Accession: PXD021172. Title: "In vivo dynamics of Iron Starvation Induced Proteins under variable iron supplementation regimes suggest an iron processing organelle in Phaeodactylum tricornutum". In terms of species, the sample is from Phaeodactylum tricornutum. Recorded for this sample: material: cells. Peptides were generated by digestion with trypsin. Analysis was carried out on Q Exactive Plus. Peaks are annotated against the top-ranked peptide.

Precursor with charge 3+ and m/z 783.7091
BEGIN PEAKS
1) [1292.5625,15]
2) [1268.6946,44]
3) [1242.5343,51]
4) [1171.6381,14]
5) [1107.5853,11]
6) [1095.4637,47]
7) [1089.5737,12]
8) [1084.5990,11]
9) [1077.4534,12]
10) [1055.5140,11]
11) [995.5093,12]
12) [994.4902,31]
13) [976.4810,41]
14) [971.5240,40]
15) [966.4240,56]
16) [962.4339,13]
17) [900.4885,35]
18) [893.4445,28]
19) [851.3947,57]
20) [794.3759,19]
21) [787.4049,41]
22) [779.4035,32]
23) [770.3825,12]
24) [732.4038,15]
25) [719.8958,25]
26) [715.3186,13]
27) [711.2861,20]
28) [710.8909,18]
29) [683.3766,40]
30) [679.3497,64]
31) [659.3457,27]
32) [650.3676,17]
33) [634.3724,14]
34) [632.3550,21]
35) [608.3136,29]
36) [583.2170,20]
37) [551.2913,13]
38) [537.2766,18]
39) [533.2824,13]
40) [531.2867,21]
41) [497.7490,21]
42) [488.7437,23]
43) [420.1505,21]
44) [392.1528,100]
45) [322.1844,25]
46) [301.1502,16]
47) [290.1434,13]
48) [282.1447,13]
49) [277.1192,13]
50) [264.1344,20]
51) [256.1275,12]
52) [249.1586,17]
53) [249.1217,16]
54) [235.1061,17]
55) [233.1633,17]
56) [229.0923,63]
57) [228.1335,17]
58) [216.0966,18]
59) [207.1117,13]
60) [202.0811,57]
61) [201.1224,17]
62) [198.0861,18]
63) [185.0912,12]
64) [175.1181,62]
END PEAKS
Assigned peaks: y1 175.1181, y2 290.1434, y4 531.2867, y5 659.3457, y6 787.4049, y7 900.4885, y8 971.5240, y9 1084.5990, y10 1171.6381, y11 1268.6946, y12++ 683.3766, b3 420.1505, b4 583.2170, y6-NH3 770.3825, int(SPP-H2O) 264.1344, int(SPP) 282.1447
Putative peptide: (+57.02)-M(+15.99)SQYQADSPPSLALQQQIDR [fair, 70%]; alternatively another sequence or form [speculative, 30%]
Measured neutral mass: 2348.105 Da